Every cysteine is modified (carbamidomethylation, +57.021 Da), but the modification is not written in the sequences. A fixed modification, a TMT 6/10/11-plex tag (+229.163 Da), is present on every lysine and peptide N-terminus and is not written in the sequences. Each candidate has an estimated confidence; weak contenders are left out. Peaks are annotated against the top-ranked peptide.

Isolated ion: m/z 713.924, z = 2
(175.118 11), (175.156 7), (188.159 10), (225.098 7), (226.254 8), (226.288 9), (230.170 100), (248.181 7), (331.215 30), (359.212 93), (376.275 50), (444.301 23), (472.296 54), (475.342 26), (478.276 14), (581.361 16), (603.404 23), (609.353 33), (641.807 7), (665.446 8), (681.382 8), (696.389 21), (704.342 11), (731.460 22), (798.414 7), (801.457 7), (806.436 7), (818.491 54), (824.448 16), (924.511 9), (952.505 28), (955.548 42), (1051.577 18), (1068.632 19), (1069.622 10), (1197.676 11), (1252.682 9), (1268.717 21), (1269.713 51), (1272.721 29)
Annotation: 376.28 -> y1 +K | 475.34 -> y2 +V | 603.40 -> y3 +Q | 731.46 -> y4 +Q | 818.49 -> y5 +S | 955.55 -> y6 +H | 478.28 -> y6++ | 1068.63 -> y7 +I | 359.21 -> b1 +E | 472.30 -> b2 +I | 609.35 -> b3 +H | 696.39 -> b4 +S | 824.45 -> b5 +Q | 952.51 -> b6 +Q | 1051.58 -> b7 +V | 801.46 -> y5-NH3 | 806.44 -> b5-H2O | 331.22 -> a1 | 444.30 -> a2 | 581.36 -> a3 | 924.51 -> a6 | 225.10 -> internal HS | 230.17 -> intact tag
Call: EIHSQQVK
Certainty: confident
Next best: none found
PTMs: only the fixed ones | Formula: C57[13C]8H109N15[15N]2O18 | Monoisotopic mass: 1425.8346 Da | Explained intensity: 76% | From protein: Syntaxin-18 (STX18, Q9P2W9) | Protein's organism: Homo sapiens | Order not fixed by the main ion series: none

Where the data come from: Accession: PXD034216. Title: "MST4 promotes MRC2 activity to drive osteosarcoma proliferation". Organism: Homo sapiens. Sample conditions: strain: SaOS-2; material: osteosarcoma cells; tmt mix: MST4 overexpression and empty vector control, three replicates each. The protein sample was treated with trypsin for digestion. Instrument = Orbitrap Fusion; fragmentation = HCD.